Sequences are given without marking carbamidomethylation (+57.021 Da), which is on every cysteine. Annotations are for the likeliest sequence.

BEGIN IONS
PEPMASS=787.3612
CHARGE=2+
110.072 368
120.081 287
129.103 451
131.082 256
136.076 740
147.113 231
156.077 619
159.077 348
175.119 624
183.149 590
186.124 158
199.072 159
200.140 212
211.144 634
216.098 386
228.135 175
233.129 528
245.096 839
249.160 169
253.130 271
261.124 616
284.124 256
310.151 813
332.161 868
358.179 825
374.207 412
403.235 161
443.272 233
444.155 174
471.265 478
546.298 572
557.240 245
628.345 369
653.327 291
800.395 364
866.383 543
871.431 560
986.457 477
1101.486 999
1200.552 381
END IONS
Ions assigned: [(175.119, "y1"), (653.327, "y5"), (800.395, "y6"), (871.431, "y7"), (986.457, "y8"), (1101.486, "y9"), (1200.552, "y10"), (159.077, "b2"), (131.082, "a2"), (120.081, "imm. F"), (136.076, "imm. Y")]
Proposed sequence: SATNVDDAFSEVYR
Match confidence: 0.99
Chemical formula: C67H100N18O26 | Explained intensity: 30% | Backbone bonds with an ion: 8 of 13 | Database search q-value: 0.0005 | Peptide ends: one end was not made by the enzyme | Residues whose order the peaks leave open: S1-A2, T3-N4, S10-Y13

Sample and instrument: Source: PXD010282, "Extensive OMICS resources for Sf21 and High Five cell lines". Species in the dataset: Spodoptera frugiperda and Trichoplusia ni. For digestion, trypsin was used. The peak lists were processed by MaxQuant, which moves fragments of known charge to their 1+ m/z.